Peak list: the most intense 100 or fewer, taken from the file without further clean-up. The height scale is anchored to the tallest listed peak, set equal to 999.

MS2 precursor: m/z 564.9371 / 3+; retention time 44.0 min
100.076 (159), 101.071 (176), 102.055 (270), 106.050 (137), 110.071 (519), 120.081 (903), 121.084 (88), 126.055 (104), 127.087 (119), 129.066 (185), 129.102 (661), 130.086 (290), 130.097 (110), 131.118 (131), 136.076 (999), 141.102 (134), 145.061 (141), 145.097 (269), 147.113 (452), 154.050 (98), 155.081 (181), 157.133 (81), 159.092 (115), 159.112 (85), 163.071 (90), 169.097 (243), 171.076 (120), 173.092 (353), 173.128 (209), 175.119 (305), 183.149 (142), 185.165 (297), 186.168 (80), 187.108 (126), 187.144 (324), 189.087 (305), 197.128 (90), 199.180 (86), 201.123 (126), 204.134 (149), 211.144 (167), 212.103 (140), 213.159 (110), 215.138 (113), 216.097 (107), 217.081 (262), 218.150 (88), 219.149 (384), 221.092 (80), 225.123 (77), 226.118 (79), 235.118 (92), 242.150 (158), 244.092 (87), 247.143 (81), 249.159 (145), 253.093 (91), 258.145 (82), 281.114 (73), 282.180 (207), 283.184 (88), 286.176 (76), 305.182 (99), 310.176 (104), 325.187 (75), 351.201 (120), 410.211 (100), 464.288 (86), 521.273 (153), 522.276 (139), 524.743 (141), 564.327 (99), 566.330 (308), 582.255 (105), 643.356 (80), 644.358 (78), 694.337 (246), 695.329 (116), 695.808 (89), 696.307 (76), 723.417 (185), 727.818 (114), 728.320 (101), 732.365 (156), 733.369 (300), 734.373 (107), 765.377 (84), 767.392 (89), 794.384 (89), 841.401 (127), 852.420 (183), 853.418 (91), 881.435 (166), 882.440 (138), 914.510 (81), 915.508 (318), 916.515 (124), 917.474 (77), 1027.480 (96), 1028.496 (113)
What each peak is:
147.11 → y(1)
204.13 → y(2)
305.18 → y(3)
694.34 → y(7)
841.40 → y(8)
1027.48 → y(9)
173.09 → b(2)
286.18 → b(3)
129.10 → y(1)-H2O
130.09 → y(1)-NH3
187.11 → y(2)-NH3
695.81 → y(12)-NH3++
155.08 → b(2)-H2O
145.10 → a(2)
101.07 → Q immonium
110.07 → H immonium
120.08 → F immonium
159.09 → W immonium
121.08 → F immonium 13C
696.31 → y(12)-NH3++ 13C
First choice: ATIQDHWFTNSSTGK, probability 99%
Modified residues: none
Theoretical neutral mass: 1691.7903 Da
Intensity explained: 30%
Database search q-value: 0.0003
Observed mass: 1691.789 Da

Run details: Sample origin: Drosophila melanogaster. The sample was digested using trypsin. Measured on Q Exactive (HCD).